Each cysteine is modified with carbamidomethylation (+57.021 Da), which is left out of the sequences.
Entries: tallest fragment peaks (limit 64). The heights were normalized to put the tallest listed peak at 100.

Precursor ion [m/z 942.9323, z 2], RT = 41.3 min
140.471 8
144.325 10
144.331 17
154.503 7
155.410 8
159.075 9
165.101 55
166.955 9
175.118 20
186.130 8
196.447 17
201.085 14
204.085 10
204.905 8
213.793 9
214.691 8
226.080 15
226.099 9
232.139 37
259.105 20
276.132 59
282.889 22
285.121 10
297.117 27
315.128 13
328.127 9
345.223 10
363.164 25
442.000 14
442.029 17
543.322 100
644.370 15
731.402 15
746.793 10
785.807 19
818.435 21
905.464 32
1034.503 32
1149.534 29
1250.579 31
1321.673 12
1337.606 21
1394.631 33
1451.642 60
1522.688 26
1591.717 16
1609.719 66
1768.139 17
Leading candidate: FQSAGGSTDESSSTPTIGR, very strong
Calculated mass: 1883.8497 Da | Share of listed intensity explained: 64% | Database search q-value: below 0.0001 | Source protein: FYN-binding protein 1-like (fyb1b, A0A671XXE0) | Residues: 14-32 | Protein's organism: Sparus aurata | Neutral mass: 1883.850 Da
What each peak is:
543.32	y5
1609.72	y17
1451.64	y15
276.13	b2
232.14	y2
1394.63	y14
905.46	y9
1034.50	y10
1250.58	y12
1149.53	y11
1522.69	y16
363.16	b3
818.44	y8
1337.61	y13
259.11	b2-NH3
175.12	y1
1591.72	y17-H2O
731.40	y7
644.37	y6
345.22	y3
159.08	int(SA)

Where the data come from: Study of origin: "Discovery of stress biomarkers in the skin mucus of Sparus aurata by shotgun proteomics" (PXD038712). The sample originates from Sparus aurata. Gilthead seabream were exposed to mild and more intense levels of different stressors (overcrowding, repeated net-handling, hypoxia) in triplicate tanks, with four fish per tank sampled. Skin mucus proteomes were profiled by shotgun proteomics to find minimally invasive stress biomarkers and stress-related pathway changes. Conditions of this sample: material: skin mucus; treatment: hypoxia. For digestion, trypsin was used. MS/MS acquired on Q Exactive.